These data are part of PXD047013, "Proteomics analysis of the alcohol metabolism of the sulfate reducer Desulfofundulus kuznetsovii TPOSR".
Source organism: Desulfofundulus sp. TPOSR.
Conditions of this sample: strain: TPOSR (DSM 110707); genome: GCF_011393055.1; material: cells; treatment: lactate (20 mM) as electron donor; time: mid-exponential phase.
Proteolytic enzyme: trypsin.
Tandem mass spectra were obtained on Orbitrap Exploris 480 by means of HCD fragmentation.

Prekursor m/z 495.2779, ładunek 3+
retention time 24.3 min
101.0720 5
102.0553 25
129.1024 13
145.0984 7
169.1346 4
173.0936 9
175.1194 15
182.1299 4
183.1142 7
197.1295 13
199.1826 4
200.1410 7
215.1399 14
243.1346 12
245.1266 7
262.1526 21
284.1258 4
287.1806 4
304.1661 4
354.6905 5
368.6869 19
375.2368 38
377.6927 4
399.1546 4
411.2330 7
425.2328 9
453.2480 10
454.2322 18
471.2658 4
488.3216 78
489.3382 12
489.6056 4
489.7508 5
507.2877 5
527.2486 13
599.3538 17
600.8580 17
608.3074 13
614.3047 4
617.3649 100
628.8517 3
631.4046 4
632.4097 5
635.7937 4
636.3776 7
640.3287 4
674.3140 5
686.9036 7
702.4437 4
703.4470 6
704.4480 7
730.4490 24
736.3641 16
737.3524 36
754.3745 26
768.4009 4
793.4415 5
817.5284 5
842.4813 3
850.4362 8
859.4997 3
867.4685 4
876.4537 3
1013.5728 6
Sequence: QVKDPGEIELLSR, probability 99%
PTMs: none | Share of listed intensity explained: 74% | Bonds covered: 9 of 12 | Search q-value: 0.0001 | Protein match: Xaa-Pro aminopeptidase (SAMN02745219_01744, A0A1M6GIC1) | Residues: 130-142
Fragment matches: 175.1194 y1, 262.1526 y2, 375.2368 y3, 488.3216 y4, 617.3649 y5, 730.4490 y6, 859.4997 y7, 1013.5728 y9, 507.2877 y9++, 628.8517 y11++, 754.3745 b7, 377.6927 b7++, 867.4685 b8, 245.1266 y2-NH3, 599.3538 y5-H2O, 453.2480 b4-H2O, 454.2322 b4-NH3, 608.3074 b6-NH3, 304.1661 b6-H2O++, 736.3641 b7-H2O, 737.3524 b7-NH3, 368.6869 b7-H2O++, 850.4362 b8-NH3, 425.2328 b8-H2O++, 489.7508 b9-H2O++, 101.0720 a1, 200.1410 a2, 489.6056 parent-NH3+++, 215.1399 int(EI-CO), 243.1346 int(EI), 284.1258 int(PGE), 399.1546 int(DPGE), 102.0553 immonium E